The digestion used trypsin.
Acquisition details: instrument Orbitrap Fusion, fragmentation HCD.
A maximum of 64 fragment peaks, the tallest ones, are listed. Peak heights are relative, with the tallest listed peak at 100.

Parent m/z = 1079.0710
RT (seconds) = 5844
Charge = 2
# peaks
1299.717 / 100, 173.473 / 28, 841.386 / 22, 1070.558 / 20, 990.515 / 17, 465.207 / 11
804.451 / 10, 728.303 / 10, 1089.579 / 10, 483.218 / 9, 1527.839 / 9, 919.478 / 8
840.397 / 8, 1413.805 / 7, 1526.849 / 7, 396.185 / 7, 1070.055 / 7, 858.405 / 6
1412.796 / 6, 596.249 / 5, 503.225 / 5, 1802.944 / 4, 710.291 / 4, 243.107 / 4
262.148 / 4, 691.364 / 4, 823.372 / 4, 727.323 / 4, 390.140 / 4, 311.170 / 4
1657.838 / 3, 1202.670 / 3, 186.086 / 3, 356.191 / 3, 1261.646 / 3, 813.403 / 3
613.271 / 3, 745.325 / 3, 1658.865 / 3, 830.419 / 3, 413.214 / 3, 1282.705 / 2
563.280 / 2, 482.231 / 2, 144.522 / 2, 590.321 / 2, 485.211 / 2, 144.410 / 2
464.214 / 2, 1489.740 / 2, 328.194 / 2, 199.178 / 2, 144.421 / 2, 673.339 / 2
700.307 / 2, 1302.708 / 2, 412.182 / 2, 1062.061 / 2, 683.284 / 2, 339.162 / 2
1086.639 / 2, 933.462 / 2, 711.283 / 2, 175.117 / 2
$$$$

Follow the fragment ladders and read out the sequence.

Precursor m/z 1079.0710, charge 2+, neutral mass 2156.127 Da.

y ions read from the C-terminal end; the starting point is water plus a proton (19.018):
y1 175.117: +156.099 = R
y2 262.148: +87.031 = S
y? 590.321: +328.173 = an unresolved gap
y? 691.364: +101.043 = T
y? 804.451: +113.087 = L/I
y? 919.478: +115.027 = D
y? 990.515: +71.037 = A
y? 1089.579: +99.064 = V
y? 1202.670: +113.091 = L/I
y? 1299.717: +97.047 = P
y? 1412.796: +113.079 = L/I
y? 1526.849: +114.053 = N
Going from the last y ion to the whole peptide (MH+): 630.29 = an unresolved gap

We read the b series from the N-terminus, starting from a proton (1.007):
b2 186.086: +185.079 = a gap (could be A + N, or G + Q, in either order)
b3 243.107: +57.021 = G
b4 356.191: +113.084 = L/I
b5 413.214: +57.023 = G
b? 745.325: +332.111 = an unresolved gap
b? 858.405: +113.080 = L/I

Between the cleavages of b 413.214 and y 1526.849, by the precursor mass: 218.08 = a gap (could be A + M(+15.99), or M + S, in either order)

Sequence with mass gaps: {185.079}GLG{218.08}NLPLVADLT{328.173}SR. L is written for L/I.

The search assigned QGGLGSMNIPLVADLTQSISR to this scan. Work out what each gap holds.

185.079 Da is QG, whose residues add up to 185.080.
218.08 Da is SM, whose residues add up to 218.073.
328.173 Da is QSI, whose residues add up to 328.175.
Total: 2156.126 Da calculated, 2156.127 Da from the precursor.

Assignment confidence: near certain, 99%
Ions assigned: 1299.717 [y12] | 841.386 [b9-NH3] | 1070.558 [prec-NH3++] | 990.515 [y9] | 804.451 [y7] | 728.303 [b8-NH3] | 1089.579 [y10] | 483.218 [b6-NH3] | 919.478 [y8] | 840.397 [b9-H2O] | 1413.805 [y13 isotope] | 1526.849 [y14] | 396.185 [b5-NH3] | 1070.055 [prec-H2O++] | 858.405 [b9] | 1412.796 [y13] | 243.107 [b3] | 262.148 [y2] | 691.364 [y6] | 727.323 [b8-H2O] | 390.140 [int. GSMN] | 1202.670 [y11] | 186.086 [b2] | 356.191 [b4] | 613.271 [b7-H2O] | 745.325 [b8] | 830.419 [a9] | 413.214 [b5] | 1282.705 [y12-NH3] | 482.231 [b6-H2O] | 590.321 [y5] | 328.194 [a4] | 339.162 [b4-NH3] | 175.117 [y1]
Further peaks fit a co-eluting peptide: VIQGDGVDINTLQEIVEGMK/2 at m/z 1079.56, with 464.214 [y4] | 563.280 [y5] | 933.462 [y8] | 1489.740 [y13]